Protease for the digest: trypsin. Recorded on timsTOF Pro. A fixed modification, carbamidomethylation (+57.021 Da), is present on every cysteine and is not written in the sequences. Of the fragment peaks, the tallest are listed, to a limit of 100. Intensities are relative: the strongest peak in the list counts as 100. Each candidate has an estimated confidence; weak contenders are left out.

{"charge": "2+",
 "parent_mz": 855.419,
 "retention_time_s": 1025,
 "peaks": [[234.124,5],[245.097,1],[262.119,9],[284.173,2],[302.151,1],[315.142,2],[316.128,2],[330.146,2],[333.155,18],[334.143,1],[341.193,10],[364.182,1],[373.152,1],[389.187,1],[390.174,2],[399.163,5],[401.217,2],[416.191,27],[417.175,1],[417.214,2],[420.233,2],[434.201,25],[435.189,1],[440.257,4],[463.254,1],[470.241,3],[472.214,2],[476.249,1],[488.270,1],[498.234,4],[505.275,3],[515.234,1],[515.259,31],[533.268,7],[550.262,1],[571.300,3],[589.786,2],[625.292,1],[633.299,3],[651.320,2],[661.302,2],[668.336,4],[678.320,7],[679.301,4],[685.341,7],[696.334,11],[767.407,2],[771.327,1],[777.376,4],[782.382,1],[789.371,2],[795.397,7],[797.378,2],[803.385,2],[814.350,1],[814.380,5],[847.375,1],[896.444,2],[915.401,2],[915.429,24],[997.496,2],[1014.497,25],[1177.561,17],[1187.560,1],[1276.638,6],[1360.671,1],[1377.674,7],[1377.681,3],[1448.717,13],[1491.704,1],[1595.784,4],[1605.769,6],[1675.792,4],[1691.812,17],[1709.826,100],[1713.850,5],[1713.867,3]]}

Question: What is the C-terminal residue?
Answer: The residue is lysine (K).

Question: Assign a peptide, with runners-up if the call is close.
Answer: NFATVYVTENMVGHK (0.99)

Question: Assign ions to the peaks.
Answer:
- a2, 234.124
- b2-NH3, 245.097
- b2, 262.119
- y2, 284.173
- b3-H2O, 315.142
- b3-NH3, 316.128
- b3, 333.155
- y3, 341.193
- TVY internal, 364.182
- b4-H2O, 416.191
- b4-NH3, 417.175
- b4, 434.201
- y4, 440.257
- TVYV internal, 463.254
- a5, 505.275
- b5-H2O, 515.259
- b5, 533.268
- y5, 571.300
- a6, 668.336
- b6-H2O, 678.320
- b6-NH3, 679.301
- y6, 685.341
- b6, 696.334
- a7, 767.407
- b7, 795.397
- y7, 814.380
- b8, 896.444
- y8, 915.429
- y9, 1014.497
- y10, 1177.561
- y11, 1276.638
- y12-NH3, 1360.671
- y12, 1377.681
- y13, 1448.717
- y14, 1595.784
- parent, 1709.826